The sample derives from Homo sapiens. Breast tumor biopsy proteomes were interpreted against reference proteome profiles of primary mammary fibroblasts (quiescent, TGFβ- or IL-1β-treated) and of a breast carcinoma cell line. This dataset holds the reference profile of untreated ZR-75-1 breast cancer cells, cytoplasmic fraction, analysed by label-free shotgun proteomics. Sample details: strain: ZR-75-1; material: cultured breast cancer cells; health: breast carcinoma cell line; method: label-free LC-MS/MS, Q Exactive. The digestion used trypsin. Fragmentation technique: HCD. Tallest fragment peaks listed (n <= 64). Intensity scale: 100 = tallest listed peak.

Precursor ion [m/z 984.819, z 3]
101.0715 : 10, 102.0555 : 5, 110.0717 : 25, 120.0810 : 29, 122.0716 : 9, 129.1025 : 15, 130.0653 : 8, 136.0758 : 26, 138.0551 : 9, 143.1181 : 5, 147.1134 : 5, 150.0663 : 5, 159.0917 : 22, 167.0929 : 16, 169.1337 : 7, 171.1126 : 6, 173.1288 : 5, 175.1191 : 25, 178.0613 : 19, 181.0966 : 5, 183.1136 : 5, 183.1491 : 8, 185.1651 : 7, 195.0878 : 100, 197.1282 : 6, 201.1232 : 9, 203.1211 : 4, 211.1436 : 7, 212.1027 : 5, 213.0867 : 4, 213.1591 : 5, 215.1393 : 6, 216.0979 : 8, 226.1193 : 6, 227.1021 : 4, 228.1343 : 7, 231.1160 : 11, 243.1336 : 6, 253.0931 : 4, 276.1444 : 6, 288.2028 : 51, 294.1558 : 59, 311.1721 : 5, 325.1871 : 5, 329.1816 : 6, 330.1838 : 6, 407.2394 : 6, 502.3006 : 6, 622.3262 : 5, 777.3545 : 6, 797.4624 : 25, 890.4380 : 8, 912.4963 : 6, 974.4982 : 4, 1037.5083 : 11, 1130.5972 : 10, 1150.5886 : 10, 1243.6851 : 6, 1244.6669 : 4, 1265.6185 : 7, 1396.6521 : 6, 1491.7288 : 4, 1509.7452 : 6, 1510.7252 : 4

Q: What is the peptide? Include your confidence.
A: GHVISQIAQEAGHDLMDIFLC(cam)DVDIR
Probability: 0.99

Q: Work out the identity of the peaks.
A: b2 = 195.0878, b3 = 294.1558, y2 = 288.2028, imm. F = 120.0810, imm. H = 110.0717, y1 = 175.1191, a2 = 167.0929, y8 = 1037.5083, imm. Q = 101.0715, y9 = 1150.5886, internal IS = 201.1232, y7 = 890.4380, internal SQ = 216.0979, internal VI-CO = 185.1651, y10 = 1265.6185, internal ISQ = 329.1816, y12 = 1509.7452, b3-H2O = 276.1444, y4 = 502.3006, y6 = 777.3545, y11 = 1396.6521, b4 = 407.2394, internal IS-H2O = 183.1136, internal VI = 213.1591, b6 = 622.3262, internal ISQ-H2O = 311.1721, imm. E = 102.0555, internal IS-CO = 173.1288, internal HD = 253.0931, y12-H2O = 1491.7288

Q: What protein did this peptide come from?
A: GTPase Era, mitochondrial (ERAL1, O75616), residues 405 to 430.

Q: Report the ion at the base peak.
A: The peak at m/z 195.0878 belongs to b2, i.e. the first 2 residues (GH), charge 1+.